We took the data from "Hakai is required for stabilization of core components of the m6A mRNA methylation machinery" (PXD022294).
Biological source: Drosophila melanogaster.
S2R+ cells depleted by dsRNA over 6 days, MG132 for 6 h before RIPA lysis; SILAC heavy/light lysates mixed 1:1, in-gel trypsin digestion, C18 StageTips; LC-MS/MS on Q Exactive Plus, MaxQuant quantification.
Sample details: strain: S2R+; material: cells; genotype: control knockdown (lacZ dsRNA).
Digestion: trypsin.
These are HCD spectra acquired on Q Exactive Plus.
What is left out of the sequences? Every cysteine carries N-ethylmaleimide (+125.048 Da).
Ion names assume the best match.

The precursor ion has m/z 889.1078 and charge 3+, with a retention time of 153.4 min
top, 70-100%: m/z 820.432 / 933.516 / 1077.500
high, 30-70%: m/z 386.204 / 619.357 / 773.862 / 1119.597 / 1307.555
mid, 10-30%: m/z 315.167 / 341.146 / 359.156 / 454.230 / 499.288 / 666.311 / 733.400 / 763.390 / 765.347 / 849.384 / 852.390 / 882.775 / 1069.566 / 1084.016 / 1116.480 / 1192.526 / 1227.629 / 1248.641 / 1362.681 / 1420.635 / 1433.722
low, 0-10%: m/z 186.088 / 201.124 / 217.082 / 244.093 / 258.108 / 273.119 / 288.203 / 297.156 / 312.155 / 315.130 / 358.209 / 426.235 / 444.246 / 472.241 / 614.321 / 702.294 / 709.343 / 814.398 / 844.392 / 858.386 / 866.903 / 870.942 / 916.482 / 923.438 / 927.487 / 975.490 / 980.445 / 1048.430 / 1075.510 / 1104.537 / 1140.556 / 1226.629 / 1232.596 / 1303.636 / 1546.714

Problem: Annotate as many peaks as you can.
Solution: 288.203: y2, 619.357: y5, 733.400: y6, 820.432: y7, 933.516: y8, 1119.597: y9, 1248.641: y10, 1362.681: y11, 1433.722: y12, 1084.016: y18++, 1140.556: y19++, 201.124: b2, 315.167: b3, 386.204: b4, 499.288: b5, 975.490: b9, 1104.537: b10, 1232.596: b11, 1303.636: b12, 709.343: b13++, 1546.714: b14, 773.862: b14++, 866.903: b15++, 923.438: b16++, 916.482: y8-NH3, 1075.510: y18-NH3++, 297.156: b3-H2O, 765.347: b14-NH3++, 858.386: b15-NH3++, 358.209: a4, 186.088: int(NA), 244.093: int(NE), 273.119: int(SNA), 315.130: int(ANE)

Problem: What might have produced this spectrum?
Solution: LSNAISNKM[Oxidation]EQANEWLSNPYALR
Confidence in the match: 99%
Further peaks fit a co-eluting peptide: AADTIDDPGAWEENFK (2+, m/z 889.89): 258.108: b3, 359.156: b4, 472.241: b5, 666.311: y5, 702.294: b7, 852.390: y6, 980.445: y8, 1077.500: y9, 1192.526: y10, 1307.555: y11, 1420.635: y12